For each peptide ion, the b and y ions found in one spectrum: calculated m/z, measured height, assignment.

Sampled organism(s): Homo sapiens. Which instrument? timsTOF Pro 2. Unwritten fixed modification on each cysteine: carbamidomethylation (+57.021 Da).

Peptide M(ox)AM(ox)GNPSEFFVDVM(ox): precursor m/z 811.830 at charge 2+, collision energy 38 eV
537.180: 100 b5
423.137: 85 b4
626.285: 83 y5
1243.512: 78 b11
265.122: 71 y2
773.354: 70 y6
634.232: 65 b6
380.149: 49 y3
1086.481: 49 y9
479.217: 44 y4
1144.444: 41 b10
902.396: 40 y7
721.264: 37 b7
1358.539: 35 b12
850.307: 13 b8
997.375: 13 b9

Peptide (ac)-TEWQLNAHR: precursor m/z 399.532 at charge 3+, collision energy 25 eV
312.178: 100 y2
497.258: 95 y4
383.215: 32 y3
587.246: 27 b4
610.342: 24 y5

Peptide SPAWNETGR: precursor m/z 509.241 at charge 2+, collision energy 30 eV
462.231: 100 y4
576.274: 64 y5
762.353: 57 y6
442.208: 56 b4
843.363: 34 b8
833.390: 26 y7

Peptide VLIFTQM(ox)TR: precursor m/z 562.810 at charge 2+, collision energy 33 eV
799.377: 100 y6
652.308: 62 y5
326.244: 58 b3
213.160: 53 b2
551.261: 46 y4
912.461: 46 y7
1025.545: 30 y8
849.454: 29 b7

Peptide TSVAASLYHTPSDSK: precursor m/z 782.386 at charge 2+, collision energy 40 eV
533.257: 100 y5
288.155: 88 b3
436.204: 67 y4
1205.580: 65 y11
349.172: 58 y3
771.363: 54 y7
1375.685: 52 y13
634.304: 49 y6
359.193: 48 b4
430.230: 48 b5
630.346: 47 b7
517.262: 42 b6
1047.510: 41 y9
934.427: 36 y8
1276.617: 35 y12
1134.543: 31 y10
930.468: 29 b9

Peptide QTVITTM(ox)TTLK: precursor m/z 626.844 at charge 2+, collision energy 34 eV
329.182: 100 b3
710.375: 93 y6
543.314: 73 b5
644.361: 71 b6
609.328: 69 y5
442.266: 67 b4
924.507: 27 y8

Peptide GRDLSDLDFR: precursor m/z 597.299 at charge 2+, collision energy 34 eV
872.411: 100 b8
322.187: 64 y2
980.468: 46 y8
665.325: 41 y5
865.441: 38 y7
644.300: 38 b6

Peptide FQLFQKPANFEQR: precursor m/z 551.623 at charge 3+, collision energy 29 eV
861.421: 100 y7
689.367: 68 y11++
1117.575: 54 y9
389.218: 52 b3
432.220: 48 y3
431.214: 47 y7++
276.134: 47 b2
764.369: 42 y6
495.262: 39 y8++
559.291: 37 y9++
632.825: 34 y10++
303.178: 34 y2
445.250: 29 b7++
579.289: 25 y4
989.516: 24 y8
693.331: 14 y5

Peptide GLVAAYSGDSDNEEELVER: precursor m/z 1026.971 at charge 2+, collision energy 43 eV
834.399: 100 b9
412.255: 87 b5
1219.544: 60 y10
304.162: 58 y2
341.218: 57 b4
662.351: 56 b7
403.230: 48 y3
575.319: 43 b6
774.399: 43 y6
921.431: 42 b10
1132.512: 42 y9
1017.485: 34 y8
645.357: 29 y5
1478.624: 26 y13
270.181: 25 b3
1391.592: 20 y12

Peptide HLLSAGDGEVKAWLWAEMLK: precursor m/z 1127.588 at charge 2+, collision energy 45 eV
1374.760: 100 y11
694.352: 68 b7
880.416: 49 b9
1275.692: 49 y10
1147.597: 47 y9
979.484: 28 b10

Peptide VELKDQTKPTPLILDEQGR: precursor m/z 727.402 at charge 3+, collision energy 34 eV
713.383: 100 b6
570.817: 63 b10++
619.841: 58 y11++
604.269: 53 y5
717.353: 43 y6
830.437: 39 y7
920.002: 37 y16++
489.242: 36 y4
520.293: 34 b9++
846.483: 34 b15++
585.324: 33 b5
520.790: 31 y9++
814.430: 30 b7
911.004: 29 b16++
471.766: 29 b8++
855.955: 29 y15++
943.521: 29 y8
571.314: 28 y10++
732.427: 27 b13++
1141.621: 26 y10
734.412: 25 y13++
1238.674: 24 y11
788.969: 24 b14++
942.525: 22 b8
1350.763: 20 b12
1040.573: 20 y9
472.264: 15 y8++

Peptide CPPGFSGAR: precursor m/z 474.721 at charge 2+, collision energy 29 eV
390.210: 100 y4
691.352: 90 y7
355.143: 48 b3
537.278: 39 y5
594.299: 37 y6
788.405: 29 y8
303.178: 29 y3

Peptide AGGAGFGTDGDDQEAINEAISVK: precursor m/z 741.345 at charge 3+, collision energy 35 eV
760.420: 100 y7
437.256: 85 y8++
518.236: 58 b7
944.541: 45 y9
1073.584: 44 y10
461.214: 41 b6
873.504: 38 y8
646.377: 37 y6
619.283: 35 b8
1075.995: 30 y22++
906.359: 20 b11
734.310: 10 b9

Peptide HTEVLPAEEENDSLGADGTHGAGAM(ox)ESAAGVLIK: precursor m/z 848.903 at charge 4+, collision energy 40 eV
580.309: 100 b5
373.281: 85 y3
625.288: 55 b11++
467.225: 53 b4
850.917: 50 y18++
914.947: 49 y20++
682.802: 48 b12++
374.703: 44 b7++
971.489: 41 y21++
886.436: 40 y19++
758.477: 35 y8
1194.061: 34 y25++
748.399: 33 b7
600.408: 32 y6
1006.484: 28 b9
1072.518: 27 y23++
671.445: 26 y7
877.441: 24 b8
1135.527: 23 b10
1233.651: 22 y13
1034.555: 3 y10